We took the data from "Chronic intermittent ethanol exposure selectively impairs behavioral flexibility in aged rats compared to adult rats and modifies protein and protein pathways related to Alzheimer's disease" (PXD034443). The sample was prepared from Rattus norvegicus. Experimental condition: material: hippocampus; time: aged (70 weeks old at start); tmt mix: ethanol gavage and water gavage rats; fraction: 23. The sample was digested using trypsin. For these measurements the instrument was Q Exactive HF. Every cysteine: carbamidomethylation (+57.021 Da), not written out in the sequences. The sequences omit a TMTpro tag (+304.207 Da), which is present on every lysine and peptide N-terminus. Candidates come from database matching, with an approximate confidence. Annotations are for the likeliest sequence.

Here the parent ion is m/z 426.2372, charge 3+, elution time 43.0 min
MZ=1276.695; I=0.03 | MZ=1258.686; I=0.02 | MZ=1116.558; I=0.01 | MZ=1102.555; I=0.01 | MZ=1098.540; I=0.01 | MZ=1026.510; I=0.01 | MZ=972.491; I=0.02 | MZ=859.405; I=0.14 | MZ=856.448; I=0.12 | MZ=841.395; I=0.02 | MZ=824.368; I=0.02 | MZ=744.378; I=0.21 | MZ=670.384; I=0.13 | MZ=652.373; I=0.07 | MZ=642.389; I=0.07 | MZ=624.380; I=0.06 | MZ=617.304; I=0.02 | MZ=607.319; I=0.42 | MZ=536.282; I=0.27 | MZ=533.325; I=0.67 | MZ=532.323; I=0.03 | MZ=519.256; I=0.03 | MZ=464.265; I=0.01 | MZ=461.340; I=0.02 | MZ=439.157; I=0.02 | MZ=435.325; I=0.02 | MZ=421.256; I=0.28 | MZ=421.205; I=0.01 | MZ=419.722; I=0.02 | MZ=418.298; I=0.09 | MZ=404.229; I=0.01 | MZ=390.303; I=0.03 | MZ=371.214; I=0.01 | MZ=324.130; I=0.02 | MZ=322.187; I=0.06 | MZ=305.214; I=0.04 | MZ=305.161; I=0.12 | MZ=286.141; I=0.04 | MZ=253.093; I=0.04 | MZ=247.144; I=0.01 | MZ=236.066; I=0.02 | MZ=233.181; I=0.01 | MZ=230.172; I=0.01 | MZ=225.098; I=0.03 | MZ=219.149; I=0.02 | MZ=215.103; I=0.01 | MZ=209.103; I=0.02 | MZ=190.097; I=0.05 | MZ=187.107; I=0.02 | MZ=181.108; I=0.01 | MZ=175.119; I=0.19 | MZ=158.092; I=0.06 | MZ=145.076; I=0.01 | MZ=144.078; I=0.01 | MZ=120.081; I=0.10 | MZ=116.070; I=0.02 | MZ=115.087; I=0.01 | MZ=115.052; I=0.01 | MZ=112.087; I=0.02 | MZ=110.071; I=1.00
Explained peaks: 175.119: y1, 322.187: y2, 421.256: y3, 536.282: y4, 607.319: y5, 744.378: y6, 859.405: y7, 418.298: b1, 533.325: b2, 670.384: b3, 371.214: b4(2+), 856.448: b5, 158.092: y1-NH3, 305.161: y2-NH3, 404.229: y3-NH3, 519.256: y4-NH3, 841.395: y7-H2O, 421.205: y7-H2O(2+), 652.373: b3-H2O, 419.722: b5-H2O(2+), 390.303: a1, 642.389: a3, 1276.695: p, 181.108: int(HA-CO), 187.107: int(DV-CO), 209.103: int(HA), 215.103: int(DV), 219.149: int(VF-CO), 225.098: int(DH-CO), 247.144: int(VF), 253.093: int(DH), 286.141: int(ADV), 324.130: int(DHA), 439.157: int(DHAD), 110.071: Imm-H, 112.087: Imm-R-NH3, 120.081: Imm-F, 305.214: intact tag
Candidate peptides: {"LDHADVFR": "99%"}
Molecular formula: C51[13C]7H90N14[15N]2O16
Theoretical neutral mass: 1275.6896 Da
Precursor error: +0.1 ppm
Share of listed intensity explained: 91%
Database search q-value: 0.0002
Protein: SET binding factor 1 (Sbf1, M0RAP5)
Position in protein: 139-146
Species: Rattus norvegicus
Precursor neutral mass: 1275.690 Da
Order not shown by the fragments: none